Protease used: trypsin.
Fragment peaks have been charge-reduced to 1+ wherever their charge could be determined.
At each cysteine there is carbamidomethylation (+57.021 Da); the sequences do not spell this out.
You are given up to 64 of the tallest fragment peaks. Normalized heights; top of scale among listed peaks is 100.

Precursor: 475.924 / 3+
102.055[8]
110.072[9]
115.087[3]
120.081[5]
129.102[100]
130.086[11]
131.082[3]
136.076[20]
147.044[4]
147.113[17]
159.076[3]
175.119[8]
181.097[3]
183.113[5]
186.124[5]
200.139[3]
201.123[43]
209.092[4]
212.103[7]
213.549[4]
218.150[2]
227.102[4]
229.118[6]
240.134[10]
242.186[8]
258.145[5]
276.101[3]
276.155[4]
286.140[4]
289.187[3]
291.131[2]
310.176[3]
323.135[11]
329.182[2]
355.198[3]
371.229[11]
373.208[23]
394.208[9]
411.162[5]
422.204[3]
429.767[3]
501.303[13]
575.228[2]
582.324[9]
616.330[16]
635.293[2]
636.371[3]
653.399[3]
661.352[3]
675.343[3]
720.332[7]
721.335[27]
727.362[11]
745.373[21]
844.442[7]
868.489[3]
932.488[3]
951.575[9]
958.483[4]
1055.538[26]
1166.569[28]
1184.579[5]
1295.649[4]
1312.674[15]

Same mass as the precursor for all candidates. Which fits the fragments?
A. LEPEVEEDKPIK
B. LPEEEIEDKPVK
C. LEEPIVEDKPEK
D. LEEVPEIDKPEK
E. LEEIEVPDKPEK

C, peptide LEEPIVEDKPEK. How many b and y ions does each candidate match? 3 for A, 2 for B, 8 for C, 6 for D and 6 for E.

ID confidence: probable
Peak labels:
- 147.113: y1 +K
- 276.155: y2 +E
- 373.208: y3 +P
- 501.303: y4 +K
- 616.330: y5 +D
- 745.373: y6 +E
- 844.442: y7 +V
- 1312.674: y11
- 129.102: y1-H2O
- 130.086: y1-NH3
- 258.145: y2-H2O
- 355.198: y3-H2O
- 727.362: y6-H2O
- 102.055: Imm-E